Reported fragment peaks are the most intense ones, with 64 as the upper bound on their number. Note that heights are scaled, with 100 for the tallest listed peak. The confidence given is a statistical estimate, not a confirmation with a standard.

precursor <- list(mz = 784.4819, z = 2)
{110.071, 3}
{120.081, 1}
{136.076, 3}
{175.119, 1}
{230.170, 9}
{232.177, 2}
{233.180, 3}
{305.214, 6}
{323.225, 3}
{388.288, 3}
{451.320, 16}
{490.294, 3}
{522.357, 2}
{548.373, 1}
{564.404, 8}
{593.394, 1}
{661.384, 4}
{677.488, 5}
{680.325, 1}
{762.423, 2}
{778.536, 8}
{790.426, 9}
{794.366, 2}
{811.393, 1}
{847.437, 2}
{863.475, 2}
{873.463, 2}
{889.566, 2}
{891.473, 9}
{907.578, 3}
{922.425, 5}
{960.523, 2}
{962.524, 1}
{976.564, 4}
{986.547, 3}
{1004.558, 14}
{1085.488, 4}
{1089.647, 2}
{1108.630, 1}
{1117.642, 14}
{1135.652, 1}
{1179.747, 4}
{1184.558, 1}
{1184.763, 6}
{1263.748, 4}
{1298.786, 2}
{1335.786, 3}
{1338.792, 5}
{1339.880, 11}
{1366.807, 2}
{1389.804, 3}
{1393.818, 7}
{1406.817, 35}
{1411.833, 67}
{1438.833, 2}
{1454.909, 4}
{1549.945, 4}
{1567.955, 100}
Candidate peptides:
- [Acetyl]-ADK[TMTpro]ETLLK[TMTpro] (0.99)
Calculated mass: 1566.9478 Da | Mass error: +0.9 ppm | Intensity explained: 52% | Bond coverage: 7 of 7 | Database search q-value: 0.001 | Source protein: Protein HTATIP2 (Htatip2, B0BNF8) | Protein's organism: Rattus norvegicus | Stretches of unproven order: none
Ion assignments:
m/z 305.214: tag ion
m/z 451.320: y1
m/z 564.404: y2
m/z 661.384: b3
m/z 677.488: y3
m/z 778.536: y4
m/z 790.426: b4
m/z 863.475: a5
m/z 873.463: b5-H2O
m/z 889.566: y5-H2O
m/z 891.473: b5
m/z 907.578: y5
m/z 976.564: a6
m/z 986.547: b6-H2O
m/z 1004.558: b6
m/z 1089.647: a7
m/z 1117.642: b7
m/z 1339.880: y6
m/z 1454.909: y7
m/z 1567.955: precursor

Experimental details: Sample: Rattus norvegicus. The protease used was trypsin. Measured on Q Exactive HF.